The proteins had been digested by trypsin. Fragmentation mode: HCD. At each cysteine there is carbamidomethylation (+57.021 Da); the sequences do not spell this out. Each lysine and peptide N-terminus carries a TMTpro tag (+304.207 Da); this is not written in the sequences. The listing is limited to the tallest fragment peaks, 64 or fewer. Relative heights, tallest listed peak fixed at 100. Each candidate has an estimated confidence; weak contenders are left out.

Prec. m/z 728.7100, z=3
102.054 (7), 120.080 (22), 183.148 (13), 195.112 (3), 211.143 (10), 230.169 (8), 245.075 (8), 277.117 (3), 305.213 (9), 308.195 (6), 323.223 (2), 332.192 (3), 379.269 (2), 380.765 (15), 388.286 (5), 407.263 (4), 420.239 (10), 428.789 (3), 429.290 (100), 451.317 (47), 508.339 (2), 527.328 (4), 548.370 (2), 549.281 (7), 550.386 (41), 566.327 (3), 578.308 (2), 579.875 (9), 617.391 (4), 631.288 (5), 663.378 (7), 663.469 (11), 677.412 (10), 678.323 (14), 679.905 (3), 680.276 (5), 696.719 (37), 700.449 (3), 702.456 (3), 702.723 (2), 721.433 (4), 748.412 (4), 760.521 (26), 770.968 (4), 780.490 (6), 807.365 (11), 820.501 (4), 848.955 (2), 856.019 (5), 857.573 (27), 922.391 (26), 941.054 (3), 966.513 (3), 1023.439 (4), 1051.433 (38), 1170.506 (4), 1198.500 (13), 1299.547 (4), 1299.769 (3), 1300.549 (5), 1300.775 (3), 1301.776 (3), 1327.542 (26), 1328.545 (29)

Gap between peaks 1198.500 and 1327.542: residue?
The spacing of 129.042 matches glutamate (E), whose residue mass is 129.043.

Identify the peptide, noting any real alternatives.
DEEEDEFEPPIVK
Match confidence: very strong, 99%

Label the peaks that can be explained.
immonium E 102.05 | immonium F 120.08 | int(PI-CO) 183.15 | int(PP) 195.11 | int(PI) 211.14 | int(ED) 245.08 | int(EF) 277.12 | intact tag 305.21 | int(PPI) 308.20 | y4^2 380.77 | int(PPIV) 407.26 | b1 420.24 | y5^2 429.29 | y1 451.32 | b2 549.28 | y2 550.39 | y3 663.47 | b3 678.32 | y4 760.52 | b4 807.37 | y5 857.57 | b5 922.39 | a6 1023.44 | b6 1051.43 | a7 1170.51 | b7 1198.50 | a8 1299.55 | a8 isotope 1300.55 | b8 1327.54 | b8 isotope 1328.55

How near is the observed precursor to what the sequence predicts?
By calculation the m/z is 728.7116, which means an error of -2.3 ppm.

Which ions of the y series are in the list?
y1, y2, y3, y4 and y5.

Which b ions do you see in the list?
b1, b2, b3, b4, b5, b6, b7 and b8.

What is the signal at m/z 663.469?
m/z 663.469, ion y3, the last 3 residues (IVK), charge 1+.